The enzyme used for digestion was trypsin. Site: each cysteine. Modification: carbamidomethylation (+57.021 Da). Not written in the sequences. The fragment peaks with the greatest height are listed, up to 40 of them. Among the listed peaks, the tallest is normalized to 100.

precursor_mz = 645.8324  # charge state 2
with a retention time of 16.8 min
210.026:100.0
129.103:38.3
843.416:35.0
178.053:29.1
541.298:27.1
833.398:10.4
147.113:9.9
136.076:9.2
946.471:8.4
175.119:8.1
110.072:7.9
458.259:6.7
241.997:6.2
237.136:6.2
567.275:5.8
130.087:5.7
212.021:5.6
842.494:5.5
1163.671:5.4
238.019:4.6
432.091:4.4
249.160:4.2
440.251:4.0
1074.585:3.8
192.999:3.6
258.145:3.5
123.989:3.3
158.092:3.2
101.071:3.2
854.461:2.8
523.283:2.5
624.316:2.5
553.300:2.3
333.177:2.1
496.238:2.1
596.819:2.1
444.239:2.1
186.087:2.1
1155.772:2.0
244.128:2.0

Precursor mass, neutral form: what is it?
Computed: 1289.650 Da. Method: (m/z − 1.00728) × 2.

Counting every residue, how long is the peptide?
11 residues long.

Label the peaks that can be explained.
y1 at 147.113; y4 at 444.239; y5 at 541.298; y7 at 833.398; y8 at 946.471; y9 at 1074.585; b4 at 458.259; y1-H2O at 129.103; y1-NH3 at 130.087; y2-H2O at 258.145; y5-H2O at 523.283; b4-H2O at 440.251; Y immonium at 136.076

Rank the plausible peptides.
- TDKLYEPPAEK (confidence 99%)

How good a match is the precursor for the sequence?
The expected m/z is 645.8324, making the error -0.1 ppm.

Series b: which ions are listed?
b4.

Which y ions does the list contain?
y1, y4, y5, y7, y8 and y9.